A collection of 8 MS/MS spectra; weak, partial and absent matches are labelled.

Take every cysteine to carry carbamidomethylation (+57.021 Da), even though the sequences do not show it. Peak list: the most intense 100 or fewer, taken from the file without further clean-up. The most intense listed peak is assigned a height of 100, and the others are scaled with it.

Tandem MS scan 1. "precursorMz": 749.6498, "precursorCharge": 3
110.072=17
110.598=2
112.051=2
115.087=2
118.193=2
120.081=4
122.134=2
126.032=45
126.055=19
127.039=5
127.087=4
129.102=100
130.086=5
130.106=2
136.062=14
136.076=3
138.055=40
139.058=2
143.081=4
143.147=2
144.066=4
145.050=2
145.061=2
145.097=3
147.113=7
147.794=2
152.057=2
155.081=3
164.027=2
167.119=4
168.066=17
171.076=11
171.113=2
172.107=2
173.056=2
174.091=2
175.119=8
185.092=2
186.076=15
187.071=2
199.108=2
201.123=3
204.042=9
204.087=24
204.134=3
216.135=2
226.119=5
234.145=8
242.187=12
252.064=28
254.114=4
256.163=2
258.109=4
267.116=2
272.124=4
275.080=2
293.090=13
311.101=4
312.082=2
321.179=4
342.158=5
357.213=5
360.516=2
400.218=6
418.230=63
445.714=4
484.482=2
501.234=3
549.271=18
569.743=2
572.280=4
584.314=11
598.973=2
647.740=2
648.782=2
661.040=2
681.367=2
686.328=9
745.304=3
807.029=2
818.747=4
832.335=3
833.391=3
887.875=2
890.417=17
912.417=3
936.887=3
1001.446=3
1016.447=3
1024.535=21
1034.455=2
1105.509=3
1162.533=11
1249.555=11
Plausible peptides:
- LKDGGDSSS(ph)ASGSQGFHMPSSK (prob. 0.35)
- LKDGGDS(ph)SSASGSQGFHMPSSK (prob. 0.30)
- LKDGGDSS(ph)SASGSQGFHMPSSK (prob. 0.25)
- LKDGGDSSSAS(ph)GSQGFHMPSSK (prob. 0.05)
Protein: Protein kinase domain-containing protein (A0A913WWU9)
Peak assignments (first sequence):
* 129.102 = y1-H2O
* 418.230 = y4
* 549.271 = y5
* 110.072 = immonium H
* 890.417 = y8
* 242.187 = b2
* 1249.555 = y12
* 1162.533 = y11
* 686.328 = y6
* 234.145 = y2
* 147.113 = y1
* 400.218 = y4-H2O
* 130.086 = y1-NH3
* 357.213 = b3
* 342.158 = GFH internal
* 254.114 = PSS-H2O internal
* 445.714 = y8²⁺
* 321.179 = y3
* 120.081 = immonium F
* 272.124 = PSS internal
* 501.234 = y9-NH3²⁺
* 1001.446 = y9-NH3
* 1105.509 = y10
* 833.391 = y7
* 130.106 = y1-H2O M+1
* 216.135 = y2-H2O
* 199.108 = b4-NH3²⁺

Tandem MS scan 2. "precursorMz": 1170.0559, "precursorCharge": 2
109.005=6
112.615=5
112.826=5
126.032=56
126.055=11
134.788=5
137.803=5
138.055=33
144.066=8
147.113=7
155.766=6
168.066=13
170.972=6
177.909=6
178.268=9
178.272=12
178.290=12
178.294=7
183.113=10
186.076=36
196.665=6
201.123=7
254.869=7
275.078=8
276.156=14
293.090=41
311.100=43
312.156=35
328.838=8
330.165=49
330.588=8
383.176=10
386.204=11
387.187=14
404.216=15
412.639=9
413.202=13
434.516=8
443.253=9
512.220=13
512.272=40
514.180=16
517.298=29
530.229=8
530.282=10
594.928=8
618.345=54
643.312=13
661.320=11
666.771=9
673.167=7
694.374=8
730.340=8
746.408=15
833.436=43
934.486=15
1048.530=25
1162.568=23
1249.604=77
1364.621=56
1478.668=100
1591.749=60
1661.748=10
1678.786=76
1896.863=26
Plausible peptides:
- VTELSMSLNDSNNTSQTLQEK (prob. 0.99)
Protein: Rootletin-like coiled-coil domain-containing protein (A0A913X998); Stretches of unproven order: V1-T2
Peak assignments:
* 1478.668 = y13
* 1249.604 = y11
* 1678.786 = y15
* 1591.749 = y14
* 1364.621 = y12
* 618.345 = y5
* 330.165 = b3
* 833.436 = y7
* 512.272 = b5-H2O
* 312.156 = b3-H2O
* 517.298 = y4
* 1896.863 = y17
* 1048.530 = y9
* 1162.568 = y10
* 934.486 = y8
* 404.216 = y3
* 746.408 = y6
* 387.187 = y3-NH3
* 276.156 = y2
* 643.312 = b6-H2O
* 661.320 = b6
* 386.204 = y3-H2O
* 530.282 = b5
* 1661.748 = y15-NH3
* 183.113 = b2-H2O
* 443.253 = b4
* 730.340 = b7-H2O
* 147.113 = y1
* 201.123 = b2

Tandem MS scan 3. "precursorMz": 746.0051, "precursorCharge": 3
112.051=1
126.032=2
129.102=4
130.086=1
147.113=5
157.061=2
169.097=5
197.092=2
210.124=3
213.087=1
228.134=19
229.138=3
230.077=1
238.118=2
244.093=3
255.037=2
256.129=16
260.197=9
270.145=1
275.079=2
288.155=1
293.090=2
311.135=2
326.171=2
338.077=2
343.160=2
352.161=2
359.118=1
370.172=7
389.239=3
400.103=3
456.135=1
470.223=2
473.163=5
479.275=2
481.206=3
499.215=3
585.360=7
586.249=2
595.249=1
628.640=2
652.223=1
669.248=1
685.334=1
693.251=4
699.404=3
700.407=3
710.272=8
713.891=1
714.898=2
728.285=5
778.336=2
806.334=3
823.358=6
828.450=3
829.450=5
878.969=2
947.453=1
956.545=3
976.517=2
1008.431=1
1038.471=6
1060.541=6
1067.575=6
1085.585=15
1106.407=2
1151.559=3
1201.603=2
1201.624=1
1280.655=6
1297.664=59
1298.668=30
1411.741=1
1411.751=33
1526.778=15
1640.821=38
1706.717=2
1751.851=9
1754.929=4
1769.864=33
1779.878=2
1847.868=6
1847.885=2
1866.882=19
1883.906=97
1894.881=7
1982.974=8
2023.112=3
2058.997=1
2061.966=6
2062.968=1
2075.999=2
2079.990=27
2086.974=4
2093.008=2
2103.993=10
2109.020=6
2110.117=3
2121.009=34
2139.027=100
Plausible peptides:
- S(ph)SVNENDLPDEKENPVELK (prob. 0.55)
- SS(ph)VNENDLPDEKENPVELK (prob. 0.45)
Protein: SEC7 domain-containing protein (A0A913X1W0)
Peak assignments (first sequence):
* 1297.664 = y11
* 1298.668 = y11 M+1
* 256.129 = b3-H3PO4
* 1085.585 = y9
* 260.197 = y2
* 370.172 = b4-H3PO4
* 585.360 = y5
* 1067.575 = y9-H2O
* 473.163 = NEND internal
* 728.285 = b7-H3PO4
* 147.113 = y1
* 129.102 = y1-H2O
* 956.545 = y8
* 828.450 = y7
* 389.239 = y3
* 499.215 = b5-H3PO4
* 699.404 = y6
* 255.037 = b2
* 157.061 = b2-H3PO4
* 470.223 = PDEK internal
* 326.171 = DLP internal
* 343.160 = VNE internal
* 359.118 = END internal
* 130.086 = y1-NH3

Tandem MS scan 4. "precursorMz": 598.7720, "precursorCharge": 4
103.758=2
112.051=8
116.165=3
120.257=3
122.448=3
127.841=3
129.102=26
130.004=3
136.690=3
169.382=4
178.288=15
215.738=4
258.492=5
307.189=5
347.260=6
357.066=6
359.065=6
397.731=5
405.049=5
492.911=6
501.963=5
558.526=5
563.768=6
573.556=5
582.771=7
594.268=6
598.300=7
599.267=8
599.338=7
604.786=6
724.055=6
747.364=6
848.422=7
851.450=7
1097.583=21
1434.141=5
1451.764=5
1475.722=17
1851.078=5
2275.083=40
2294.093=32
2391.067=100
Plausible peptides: no confident match

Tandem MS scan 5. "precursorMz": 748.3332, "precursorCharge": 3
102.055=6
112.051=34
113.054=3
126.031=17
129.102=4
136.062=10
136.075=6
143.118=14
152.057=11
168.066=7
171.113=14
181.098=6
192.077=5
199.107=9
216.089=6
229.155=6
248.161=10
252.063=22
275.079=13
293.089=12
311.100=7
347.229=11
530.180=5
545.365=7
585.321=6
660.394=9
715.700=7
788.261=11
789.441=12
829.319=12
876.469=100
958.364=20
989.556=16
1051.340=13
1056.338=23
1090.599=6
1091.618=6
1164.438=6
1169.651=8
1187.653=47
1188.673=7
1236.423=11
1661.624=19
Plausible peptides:
- AVDSS(ph)EEEEPTISEDVVVTK (prob. 0.50)
- AVDS(ph)SEEEEPTISEDVVVTK (prob. 0.45)
Protein: Peptidase M24 domain-containing protein (A0A913WWG4)
Peak assignments (first sequence):
* 876.469 = y8
* 1187.653 = y11
* 1056.338 = b9
* 958.364 = b9-H3PO4
* 989.556 = y9
* 143.118 = a2
* 171.113 = b2
* 789.441 = y7
* 829.319 = b8-H3PO4
* 347.229 = y3
* 1236.423 = b11-H2O
* 248.161 = y2
* 660.394 = y6
* 199.107 = PT internal
* 1169.651 = y11-H2O
* 545.365 = y5
* 1090.599 = y10
* 102.055 = immonium E
* 585.321 = y11-H2O²⁺
* 181.098 = PT-H2O internal
* 129.102 = y1-H2O

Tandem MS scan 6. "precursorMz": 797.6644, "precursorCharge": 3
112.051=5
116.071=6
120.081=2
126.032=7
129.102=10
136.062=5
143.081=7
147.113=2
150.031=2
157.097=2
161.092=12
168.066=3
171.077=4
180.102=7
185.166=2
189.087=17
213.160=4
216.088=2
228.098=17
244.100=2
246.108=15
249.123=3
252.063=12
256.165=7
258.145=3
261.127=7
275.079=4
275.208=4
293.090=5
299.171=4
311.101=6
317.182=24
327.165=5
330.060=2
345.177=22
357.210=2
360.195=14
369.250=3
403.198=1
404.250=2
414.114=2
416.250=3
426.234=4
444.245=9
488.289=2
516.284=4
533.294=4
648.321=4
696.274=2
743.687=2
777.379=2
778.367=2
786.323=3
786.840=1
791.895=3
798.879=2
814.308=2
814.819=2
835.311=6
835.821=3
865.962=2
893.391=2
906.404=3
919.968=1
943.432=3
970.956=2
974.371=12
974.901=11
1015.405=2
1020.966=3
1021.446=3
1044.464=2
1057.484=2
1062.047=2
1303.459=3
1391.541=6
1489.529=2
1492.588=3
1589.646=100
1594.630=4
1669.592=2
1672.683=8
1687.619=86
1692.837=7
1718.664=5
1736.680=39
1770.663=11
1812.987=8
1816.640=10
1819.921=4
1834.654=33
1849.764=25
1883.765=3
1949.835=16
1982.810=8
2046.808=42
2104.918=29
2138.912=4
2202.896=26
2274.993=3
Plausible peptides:
- STGVVIM(ox)PTGES(ph)DDEEDEEKK (prob. 0.99)
Protein: PRKC apoptosis WT1 regulator protein (A0A913XDH6); Stretches of unproven order: S1-T2, P8-T9, G10-E11, S12-D14
Peak assignments:
* 1589.646 = y14-H3PO4
* 1687.619 = y14
* 2046.808 = y17
* 1736.680 = y15-H3PO4
* 1834.654 = y15
* 2104.918 = y19-H3PO4
* 2202.896 = y19
* 1849.764 = y16-H3PO4
* 317.182 = a4
* 345.177 = b4
* 228.098 = b3-H2O
* 189.087 = b2
* 246.108 = b3
* 360.195 = VIM(ox) internal
* 161.092 = a2
* 974.371 = y16²⁺
* 1770.663 = y15-CH4SO
* 129.102 = y1-H2O
* 1816.640 = y15-H2O
* 444.245 = b5
* 1982.810 = y17-CH4SO
* 261.127 = IM(ox) internal
* 256.165 = GVV internal
* 835.311 = y14-H2O²⁺
* 1391.541 = y12-H3PO4
* 327.165 = b4-H2O
* 426.234 = b5-H2O
* 213.160 = VI internal
* 2138.912 = y19-CH4SO
* 171.077 = b2-H2O
* 275.208 = y2
* 648.321 = y5
* 533.294 = y4
* 906.404 = y7
* 416.250 = a5
* 369.250 = GVVI internal
* 258.145 = y4-H2O²⁺
* 1492.588 = y13-H3PO4
* 1303.459 = y10
* 404.250 = y3
* 1489.529 = y12
* 185.166 = VI-CO internal
* 157.097 = GV internal
* 357.210 = TGVV internal
* 696.274 = y12-H3PO4²⁺
* 147.113 = y1
* 1015.405 = y17-NH3²⁺

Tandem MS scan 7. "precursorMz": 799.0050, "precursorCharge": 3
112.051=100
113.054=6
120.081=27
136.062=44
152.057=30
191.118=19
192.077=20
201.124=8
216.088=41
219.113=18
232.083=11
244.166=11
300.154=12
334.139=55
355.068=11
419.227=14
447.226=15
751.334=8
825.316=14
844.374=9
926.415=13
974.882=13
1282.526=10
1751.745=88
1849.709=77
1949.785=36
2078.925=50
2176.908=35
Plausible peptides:
- FADLVSLSREDS(ph)EDSEGSM(ox)PK (prob. 0.40)
- FADLVSLS(ph)REDSEDSEGSM(ox)PK (prob. 0.30)
- FADLVSLSREDSEDS(ph)EGSM(ox)PK (prob. 0.10)
- FADLVSLSREDSEDSEGS(ph)M(ox)PK (prob. 0.05)
Peak assignments (first sequence):
* 1751.745 = y16-H3PO4
* 1849.709 = y16
* 334.139 = b3
* 2078.925 = y19-H3PO4
* 2176.908 = y19
* 120.081 = immonium F
* 191.118 = a2
* 219.113 = b2
* 447.226 = b4
* 419.227 = a4
* 825.316 = y14²⁺
* 974.882 = y17²⁺
* 300.154 = ADL internal
* 244.166 = y2
* 751.334 = y7
* 201.124 = SL internal

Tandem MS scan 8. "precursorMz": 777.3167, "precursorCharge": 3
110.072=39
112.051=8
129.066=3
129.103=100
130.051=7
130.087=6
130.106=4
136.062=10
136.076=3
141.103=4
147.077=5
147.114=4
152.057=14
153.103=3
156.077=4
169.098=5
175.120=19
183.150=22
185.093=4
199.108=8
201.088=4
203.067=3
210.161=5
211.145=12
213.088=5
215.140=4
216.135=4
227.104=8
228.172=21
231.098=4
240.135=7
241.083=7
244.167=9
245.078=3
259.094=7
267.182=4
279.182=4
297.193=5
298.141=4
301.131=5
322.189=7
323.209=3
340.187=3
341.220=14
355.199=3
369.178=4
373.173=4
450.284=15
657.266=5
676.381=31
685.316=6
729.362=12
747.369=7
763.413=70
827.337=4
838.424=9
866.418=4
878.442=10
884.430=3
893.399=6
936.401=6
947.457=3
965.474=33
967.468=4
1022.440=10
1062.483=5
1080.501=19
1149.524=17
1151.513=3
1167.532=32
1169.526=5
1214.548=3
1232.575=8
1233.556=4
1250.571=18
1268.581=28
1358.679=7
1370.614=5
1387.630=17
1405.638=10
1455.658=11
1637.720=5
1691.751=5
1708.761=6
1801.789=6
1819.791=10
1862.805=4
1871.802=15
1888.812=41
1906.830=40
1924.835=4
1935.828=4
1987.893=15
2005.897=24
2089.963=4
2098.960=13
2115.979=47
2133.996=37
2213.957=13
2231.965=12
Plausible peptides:
- KVS(ph)EAS(ph)YHTSDSDSPEKFR (prob. 0.75)
- KVS(ph)EASY(ph)HTSDSDSPEKFR (prob. 0.10)
- KVS(ph)EASYHT(ph)SDSDSPEKFR (prob. 0.05)
Protein: START domain-containing protein (A0A913YAM3)
Peak assignments (first sequence):
* 763.413 = y6
* 110.072 = immonium H
* 965.474 = y8
* 1167.532 = y10
* 676.381 = y5
* 1268.581 = y11
* 228.172 = b2
* 175.120 = y1
* 1080.501 = y9
* 1250.571 = y11-H2O
* 1149.524 = y10-H2O
* 1387.630 = y12-H2O
* 450.284 = y3
* 211.145 = b2-NH3
* 878.442 = y7
* 1405.638 = y12
* 322.189 = y2
* 1708.761 = y15-H3PO4
* 1062.483 = y9-H2O
* 1637.720 = y14-H3PO4
* 297.193 = b3-H3PO4
* 210.161 = b2-H2O
* 827.337 = b7-H3PO4
* 355.199 = PEK internal
* 947.457 = y8-H2O
* 136.076 = immonium Y

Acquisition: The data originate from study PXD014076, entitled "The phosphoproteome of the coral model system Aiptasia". Organism: Exaiptasia diaphana. Proteolysis: trypsin. These are deconvoluted peaks, so an ion of higher charge, the precursor included, can appear at its 1+ m/z.